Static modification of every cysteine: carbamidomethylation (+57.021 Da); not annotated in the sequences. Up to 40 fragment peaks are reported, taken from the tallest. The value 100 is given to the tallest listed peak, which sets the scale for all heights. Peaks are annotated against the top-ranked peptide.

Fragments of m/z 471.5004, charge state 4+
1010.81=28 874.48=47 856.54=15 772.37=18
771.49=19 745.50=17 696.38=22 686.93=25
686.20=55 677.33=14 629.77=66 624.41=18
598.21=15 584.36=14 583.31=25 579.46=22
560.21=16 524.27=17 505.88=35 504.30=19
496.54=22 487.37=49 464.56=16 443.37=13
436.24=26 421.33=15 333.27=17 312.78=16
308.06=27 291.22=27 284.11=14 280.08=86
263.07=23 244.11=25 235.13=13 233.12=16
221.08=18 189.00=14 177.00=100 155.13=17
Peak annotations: 155.13 (y1) | 291.22 (y2) | 487.37 (y4) | 745.50 (y6) | 874.48 (y7) | 505.88 (y8 2+) | 579.46 (y9 2+) | 629.77 (y10 2+) | 686.20 (y11 2+) | 177.00 (a2)
Proposed sequence: GFCFITFK[+8.0142]EEEPVK[+8.0142]K[+8.0142]
Reliability: 0.99
Also possible: none found
PTMs: a heavy SILAC label on K8, a heavy SILAC label on K14 and a heavy SILAC label on K15 | Elemental formula: C69[13C]18H131N13[15N]6O24S | Monoisotopic mass: 1881.9761 Da | Precursor mass error: -1.9 ppm | Explained intensity: 41% | Measured neutral mass: 1881.972 Da | Residues the ladder does not order: G1-F4, P12-V13

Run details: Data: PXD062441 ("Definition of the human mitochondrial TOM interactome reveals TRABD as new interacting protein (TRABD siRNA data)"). The analysed material came from Homo sapiens. The study maps the human mitochondrial TOM complex interactome and identifies TRABD as a new interactor. In this dataset, HEK293 cells were treated with TRABD siRNA or non-targeting siRNA, SILAC labelled, and lysates were mixed to measure the effect of TRABD knockdown on the cellular proteome, in four biological replicates with a label switch. Protease for the digest: trypsin. Mass spectrometer Orbitrap Ascend, fragmentation HCD. Expect fragment mass errors of up to 0.5 m/z.